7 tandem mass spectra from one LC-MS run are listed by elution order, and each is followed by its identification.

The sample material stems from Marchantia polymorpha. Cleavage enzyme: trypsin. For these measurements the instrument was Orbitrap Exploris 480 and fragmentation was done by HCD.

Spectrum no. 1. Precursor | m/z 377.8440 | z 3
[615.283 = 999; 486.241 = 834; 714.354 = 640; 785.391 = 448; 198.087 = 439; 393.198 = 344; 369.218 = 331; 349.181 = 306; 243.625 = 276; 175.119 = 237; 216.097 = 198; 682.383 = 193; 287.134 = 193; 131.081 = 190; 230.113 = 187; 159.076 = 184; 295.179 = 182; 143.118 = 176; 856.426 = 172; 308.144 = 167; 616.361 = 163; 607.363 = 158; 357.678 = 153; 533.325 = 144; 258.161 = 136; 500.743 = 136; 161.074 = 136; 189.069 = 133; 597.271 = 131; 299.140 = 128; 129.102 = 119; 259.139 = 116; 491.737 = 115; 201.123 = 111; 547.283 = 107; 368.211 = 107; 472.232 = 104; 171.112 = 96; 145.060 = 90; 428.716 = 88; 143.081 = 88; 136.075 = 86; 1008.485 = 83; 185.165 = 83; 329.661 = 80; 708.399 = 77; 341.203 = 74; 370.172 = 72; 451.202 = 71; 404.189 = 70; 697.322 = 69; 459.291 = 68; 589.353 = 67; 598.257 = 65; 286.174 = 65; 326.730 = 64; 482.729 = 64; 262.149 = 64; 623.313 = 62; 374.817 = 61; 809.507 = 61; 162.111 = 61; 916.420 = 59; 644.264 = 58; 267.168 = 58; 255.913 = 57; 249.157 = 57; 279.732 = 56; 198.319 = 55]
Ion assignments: int. SA-CO = 131.081 | int. AA = 143.081 | int. AV-CO = 143.118 | int. GS = 145.060 | int. SA = 159.076 | a_2 = 161.074 | int. AV = 171.112 | y_1 = 175.119 | b_2 = 189.069 | int. GSA-H2O = 198.087 | int. GSA = 216.097 | int. SAA = 230.113 | y_4^2 = 243.625 | y_2 = 262.149 | int. GSAA = 287.134 | y_5-H2O^2 = 299.140 | y_5^2 = 308.144 | y_3 = 349.181 | y_6^2 = 357.678 | y_7^2 = 393.198 | y_8^2 = 428.716 | y_9^2 = 472.232 | y_4 = 486.241 | y_10-H2O^2 = 491.737 | y_10^2 = 500.743 | y_5-H2O = 597.271 | y_5-NH3 = 598.257 | y_5 = 615.283 | y_6-NH3 = 697.322 | y_6 = 714.354 | y_7 = 785.391 | y_8 = 856.426
Peptide matches:
* MGSAAVEHSSR (prob. 99%)

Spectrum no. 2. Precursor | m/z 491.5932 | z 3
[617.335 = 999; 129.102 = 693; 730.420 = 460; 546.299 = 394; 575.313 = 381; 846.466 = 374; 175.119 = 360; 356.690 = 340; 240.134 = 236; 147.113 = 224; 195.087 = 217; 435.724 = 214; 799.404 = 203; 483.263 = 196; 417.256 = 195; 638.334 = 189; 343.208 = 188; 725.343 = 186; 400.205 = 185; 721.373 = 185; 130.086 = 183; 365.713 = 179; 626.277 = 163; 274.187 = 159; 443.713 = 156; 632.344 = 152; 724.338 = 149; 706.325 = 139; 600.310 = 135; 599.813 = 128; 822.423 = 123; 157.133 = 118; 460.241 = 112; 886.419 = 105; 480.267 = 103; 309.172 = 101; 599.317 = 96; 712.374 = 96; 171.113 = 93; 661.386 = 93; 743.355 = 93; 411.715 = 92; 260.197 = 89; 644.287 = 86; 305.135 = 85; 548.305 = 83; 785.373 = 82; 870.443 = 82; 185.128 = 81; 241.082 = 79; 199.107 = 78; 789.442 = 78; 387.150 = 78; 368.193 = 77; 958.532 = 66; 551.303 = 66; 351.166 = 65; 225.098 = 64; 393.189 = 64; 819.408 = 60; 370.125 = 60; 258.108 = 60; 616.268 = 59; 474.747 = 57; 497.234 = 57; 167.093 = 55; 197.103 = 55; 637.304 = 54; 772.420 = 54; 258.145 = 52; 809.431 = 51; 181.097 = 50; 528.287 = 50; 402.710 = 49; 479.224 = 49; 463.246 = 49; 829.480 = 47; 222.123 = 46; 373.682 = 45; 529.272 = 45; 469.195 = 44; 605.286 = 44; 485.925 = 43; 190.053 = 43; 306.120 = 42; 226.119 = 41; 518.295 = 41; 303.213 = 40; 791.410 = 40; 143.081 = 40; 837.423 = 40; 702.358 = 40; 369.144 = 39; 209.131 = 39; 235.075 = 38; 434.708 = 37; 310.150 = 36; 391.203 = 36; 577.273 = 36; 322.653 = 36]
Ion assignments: y_1 = 175.119 | y_3^2 = 209.131 | b_2-H2O = 240.134 | b_2 = 258.145 | y_2 = 303.213 | y_5^2 = 309.172 | y_6^2 = 365.713 | b_3-H2O = 368.193 | int. QEE = 387.150 | y_3 = 417.256 | b_4-H2O = 497.234 | y_4-H2O = 528.287 | y_4-NH3 = 529.272 | y_4 = 546.299 | b_10-NH3^2 = 577.273 | y_5-NH3 = 600.310 | y_5 = 617.335 | b_5-H2O = 626.277 | b_5 = 644.287 | b_6-H2O = 725.343 | y_6 = 730.420 | b_6 = 743.355 | y_7 = 829.480 | y_8 = 958.532
Peptide matches:
* EKQEEVLAENKR (prob. 99%)

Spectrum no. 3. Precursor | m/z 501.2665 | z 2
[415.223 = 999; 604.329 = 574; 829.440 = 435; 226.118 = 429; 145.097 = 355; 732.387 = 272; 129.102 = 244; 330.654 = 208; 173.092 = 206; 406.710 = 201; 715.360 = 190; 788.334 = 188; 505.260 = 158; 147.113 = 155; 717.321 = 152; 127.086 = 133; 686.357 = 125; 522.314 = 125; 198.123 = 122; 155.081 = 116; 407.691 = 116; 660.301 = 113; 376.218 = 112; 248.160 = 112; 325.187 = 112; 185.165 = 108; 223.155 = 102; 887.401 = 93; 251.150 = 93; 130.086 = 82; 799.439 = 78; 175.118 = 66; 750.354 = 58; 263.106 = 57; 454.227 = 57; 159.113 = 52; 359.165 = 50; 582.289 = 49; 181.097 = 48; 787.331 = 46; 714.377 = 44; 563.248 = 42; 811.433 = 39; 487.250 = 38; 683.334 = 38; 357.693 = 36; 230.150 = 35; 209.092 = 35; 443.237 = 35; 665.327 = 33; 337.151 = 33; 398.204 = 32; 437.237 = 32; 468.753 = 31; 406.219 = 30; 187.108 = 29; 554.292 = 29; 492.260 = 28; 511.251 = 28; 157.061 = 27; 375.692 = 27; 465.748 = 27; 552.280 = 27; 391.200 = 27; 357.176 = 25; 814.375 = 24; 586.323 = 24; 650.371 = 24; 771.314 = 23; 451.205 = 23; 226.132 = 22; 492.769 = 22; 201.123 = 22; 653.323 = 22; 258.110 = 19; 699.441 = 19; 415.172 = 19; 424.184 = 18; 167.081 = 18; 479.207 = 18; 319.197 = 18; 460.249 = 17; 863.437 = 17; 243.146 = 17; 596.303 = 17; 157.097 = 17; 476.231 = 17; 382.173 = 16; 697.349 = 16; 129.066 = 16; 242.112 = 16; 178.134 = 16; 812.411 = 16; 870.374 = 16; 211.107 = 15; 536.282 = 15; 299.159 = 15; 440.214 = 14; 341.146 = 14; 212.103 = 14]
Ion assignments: int. GA = 129.066 | y_1-H2O = 129.102 | y_1-NH3 = 130.086 | a_2 = 145.097 | y_1 = 147.113 | b_2-H2O = 155.081 | b_2 = 173.092 | int. PQ-CO = 198.123 | int. PQ = 226.118 | y_2-H2O = 230.150 | y_2 = 248.160 | int. EGA = 258.110 | y_3 = 319.197 | int. PQV = 325.187 | int. QVE = 357.176 | y_7-H2O^2 = 357.693 | y_4 = 376.218 | b_4 = 398.204 | y_8-H2O^2 = 406.219 | y_8-NH3^2 = 406.710 | y_8^2 = 415.223 | int. PQVE = 454.227 | y_9^2 = 465.748 | y_5-H2O = 487.250 | p-H2O^2 = 492.260 | y_5 = 505.260 | int. PQVEG = 511.251 | int. PQVEGA = 582.289 | y_6-H2O = 586.323 | y_6 = 604.329 | b_7-H2O = 665.327 | b_7 = 683.334 | y_7-H2O = 714.377 | y_7-NH3 = 715.360 | y_7 = 732.387 | y_8-H2O = 811.433 | y_8-NH3 = 812.411 | y_8 = 829.440
Peptide matches:
* ATPQVEGATK (prob. 99%)

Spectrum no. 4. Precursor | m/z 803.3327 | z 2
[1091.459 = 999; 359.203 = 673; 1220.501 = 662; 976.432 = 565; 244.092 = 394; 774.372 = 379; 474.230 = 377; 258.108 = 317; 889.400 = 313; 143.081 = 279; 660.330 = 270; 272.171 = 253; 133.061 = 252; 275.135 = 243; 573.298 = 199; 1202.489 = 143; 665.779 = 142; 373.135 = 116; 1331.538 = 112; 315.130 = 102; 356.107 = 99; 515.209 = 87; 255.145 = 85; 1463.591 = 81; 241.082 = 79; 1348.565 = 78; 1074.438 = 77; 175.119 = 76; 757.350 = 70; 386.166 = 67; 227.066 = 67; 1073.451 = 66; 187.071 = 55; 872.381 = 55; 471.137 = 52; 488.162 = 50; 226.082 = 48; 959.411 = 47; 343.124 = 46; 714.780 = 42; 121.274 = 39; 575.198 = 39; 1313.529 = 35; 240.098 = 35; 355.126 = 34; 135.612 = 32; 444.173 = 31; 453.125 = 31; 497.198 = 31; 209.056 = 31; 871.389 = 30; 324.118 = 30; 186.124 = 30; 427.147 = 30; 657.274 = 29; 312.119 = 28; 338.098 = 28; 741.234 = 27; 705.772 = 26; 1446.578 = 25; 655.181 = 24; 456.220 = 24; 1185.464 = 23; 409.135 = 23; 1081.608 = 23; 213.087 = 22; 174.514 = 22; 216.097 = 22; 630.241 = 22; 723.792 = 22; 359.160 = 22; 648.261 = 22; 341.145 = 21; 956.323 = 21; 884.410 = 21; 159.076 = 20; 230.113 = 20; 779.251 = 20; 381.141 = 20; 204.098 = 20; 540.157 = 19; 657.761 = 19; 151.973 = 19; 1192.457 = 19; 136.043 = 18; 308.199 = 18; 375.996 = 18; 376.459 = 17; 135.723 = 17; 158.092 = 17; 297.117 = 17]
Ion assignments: b_2 = 143.081 | y_1-NH3 = 158.092 | int. AD-CO = 159.076 | y_1 = 175.119 | int. AD = 187.071 | int. DQ-CO = 216.097 | a_3 = 230.113 | b_3-H2O = 240.098 | int. DQ = 244.092 | y_2-NH3 = 255.145 | b_3 = 258.108 | y_2 = 272.171 | int. ADQ = 315.130 | int. DQE-H2O = 355.126 | y_3 = 359.203 | int. DQE = 373.135 | b_4 = 386.166 | int. ADQE = 444.173 | y_4-H2O = 456.220 | y_4 = 474.230 | int. DQED = 488.162 | b_5-H2O = 497.198 | b_5 = 515.209 | y_5 = 573.298 | b_6 = 630.241 | y_6 = 660.330 | y_12-H2O^2 = 665.779 | y_7-NH3 = 757.350 | y_7 = 774.372 | y_8-H2O = 871.389 | y_8-NH3 = 872.381 | y_8 = 889.400 | y_9-NH3 = 959.411 | y_9 = 976.432 | y_10-H2O = 1073.451 | y_10-NH3 = 1074.438 | y_10 = 1091.459 | y_11-H2O = 1202.489 | y_11 = 1220.501 | y_12-NH3 = 1331.538 | y_12 = 1348.565 | y_13 = 1463.591
Peptide matches:
* AADQEDSDNSVDSPR (prob. 99%)

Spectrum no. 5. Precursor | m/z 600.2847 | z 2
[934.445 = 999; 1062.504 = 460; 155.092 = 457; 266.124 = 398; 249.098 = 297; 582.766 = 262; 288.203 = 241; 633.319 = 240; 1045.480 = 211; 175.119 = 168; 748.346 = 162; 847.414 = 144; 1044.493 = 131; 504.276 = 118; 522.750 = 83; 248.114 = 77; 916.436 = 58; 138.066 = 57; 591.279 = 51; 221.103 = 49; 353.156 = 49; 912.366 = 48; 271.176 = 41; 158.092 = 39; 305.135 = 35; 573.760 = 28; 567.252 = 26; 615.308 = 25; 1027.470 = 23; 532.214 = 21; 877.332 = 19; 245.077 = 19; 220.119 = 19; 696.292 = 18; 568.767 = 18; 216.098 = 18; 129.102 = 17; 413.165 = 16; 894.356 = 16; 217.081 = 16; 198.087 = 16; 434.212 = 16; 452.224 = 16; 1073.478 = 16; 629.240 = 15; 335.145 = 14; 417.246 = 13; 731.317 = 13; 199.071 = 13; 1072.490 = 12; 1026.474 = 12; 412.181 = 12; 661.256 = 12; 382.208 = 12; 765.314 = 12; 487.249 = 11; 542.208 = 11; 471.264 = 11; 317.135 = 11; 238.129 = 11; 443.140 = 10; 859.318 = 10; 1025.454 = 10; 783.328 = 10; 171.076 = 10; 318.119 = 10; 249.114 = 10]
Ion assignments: y_1-NH3 = 158.092 | y_1 = 175.119 | int. QS-H2O = 198.087 | int. ES-H2O = 199.071 | int. QS = 216.098 | int. ES = 217.081 | a_2 = 238.129 | int. DE = 245.077 | b_2-H2O = 248.114 | b_2-NH3 = 249.098 | b_2 = 266.124 | y_2-NH3 = 271.176 | y_2 = 288.203 | b_3-H2O = 335.145 | b_3 = 353.156 | y_3 = 417.246 | b_4-H2O = 434.212 | b_4 = 452.224 | y_4-NH3 = 487.249 | y_4 = 504.276 | y_9-H2O^2 = 522.750 | b_5 = 567.252 | p-H2O^2 = 591.279 | y_5-H2O = 615.308 | y_5 = 633.319 | b_6 = 696.292 | y_6-NH3 = 731.317 | y_6 = 748.346 | b_7-H2O = 765.314 | b_7 = 783.328 | y_7 = 847.414 | b_8-H2O = 894.356 | b_8 = 912.366 | y_8-H2O = 916.436 | y_8 = 934.445 | b_9 = 1025.454 | y_9-H2O = 1044.493 | y_9-NH3 = 1045.480 | y_9 = 1062.504
Peptide matches:
* HQSVDESELR (prob. 99%)

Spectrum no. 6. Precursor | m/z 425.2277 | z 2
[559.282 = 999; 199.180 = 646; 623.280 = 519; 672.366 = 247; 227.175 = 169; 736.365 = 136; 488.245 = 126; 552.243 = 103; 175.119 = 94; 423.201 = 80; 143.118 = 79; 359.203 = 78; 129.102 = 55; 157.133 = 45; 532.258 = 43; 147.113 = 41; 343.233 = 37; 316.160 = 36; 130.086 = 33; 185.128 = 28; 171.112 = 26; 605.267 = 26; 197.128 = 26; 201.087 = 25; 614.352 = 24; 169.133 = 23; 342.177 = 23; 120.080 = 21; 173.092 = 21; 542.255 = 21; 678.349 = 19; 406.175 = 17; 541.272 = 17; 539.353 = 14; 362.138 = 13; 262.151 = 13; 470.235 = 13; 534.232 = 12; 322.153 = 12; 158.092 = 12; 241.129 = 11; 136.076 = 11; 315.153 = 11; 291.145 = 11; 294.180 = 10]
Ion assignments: int. LA-CO = 157.133 | y_1-NH3 = 158.092 | int. AE-CO = 173.092 | y_1 = 175.119 | int. LA = 185.128 | a_2 = 199.180 | int. AE = 201.087 | b_2 = 227.175 | y_2 = 322.153 | y_3-CH4SO = 359.203 | y_3-NH3 = 406.175 | y_3 = 423.201 | y_4-CH4SO = 488.245 | y_4-H2O = 534.232 | y_4 = 552.243 | y_5-CH4SO = 559.282 | y_5-H2O = 605.267 | y_5 = 623.280 | y_6-CH4SO = 672.366 | y_6 = 736.365
Peptide matches:
* LLAETM(+15.99)R (prob. 99%)

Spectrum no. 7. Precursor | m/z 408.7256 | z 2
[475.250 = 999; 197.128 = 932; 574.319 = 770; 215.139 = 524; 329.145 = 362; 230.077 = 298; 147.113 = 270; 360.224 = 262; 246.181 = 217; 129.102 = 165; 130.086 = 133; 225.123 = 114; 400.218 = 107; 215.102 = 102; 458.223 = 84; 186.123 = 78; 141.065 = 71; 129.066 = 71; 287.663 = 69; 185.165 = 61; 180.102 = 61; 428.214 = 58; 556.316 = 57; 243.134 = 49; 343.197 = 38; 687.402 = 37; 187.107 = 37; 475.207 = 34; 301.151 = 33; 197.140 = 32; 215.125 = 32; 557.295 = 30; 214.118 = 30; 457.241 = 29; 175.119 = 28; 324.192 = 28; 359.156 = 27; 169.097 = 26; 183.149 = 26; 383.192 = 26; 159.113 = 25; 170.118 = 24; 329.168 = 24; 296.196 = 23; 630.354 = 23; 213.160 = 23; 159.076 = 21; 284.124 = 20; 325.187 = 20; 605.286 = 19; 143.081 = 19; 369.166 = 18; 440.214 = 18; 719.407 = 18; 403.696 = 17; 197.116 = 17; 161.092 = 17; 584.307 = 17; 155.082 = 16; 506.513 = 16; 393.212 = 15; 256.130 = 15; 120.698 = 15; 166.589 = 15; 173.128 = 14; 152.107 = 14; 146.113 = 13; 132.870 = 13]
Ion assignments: y_1-H2O = 129.102 | y_1-NH3 = 130.086 | y_1 = 147.113 | int. LV-CO = 185.165 | int. NV-CO = 186.123 | int. VD-CO = 187.107 | int. LV = 213.160 | int. NV = 214.118 | int. VD = 215.102 | a_2 = 215.139 | b_2-H2O = 225.123 | int. DN = 230.077 | b_2 = 243.134 | y_2 = 246.181 | y_5^2 = 287.663 | b_3-H2O = 324.192 | int. VDN = 329.145 | y_3-NH3 = 343.197 | y_3 = 360.224 | int. VDNV = 428.214 | y_4-H2O = 457.241 | y_4-NH3 = 458.223 | y_4 = 475.250 | y_5-NH3 = 557.295 | y_5 = 574.319 | y_6 = 687.402
Peptide matches:
* ELVDNVK (prob. 99%)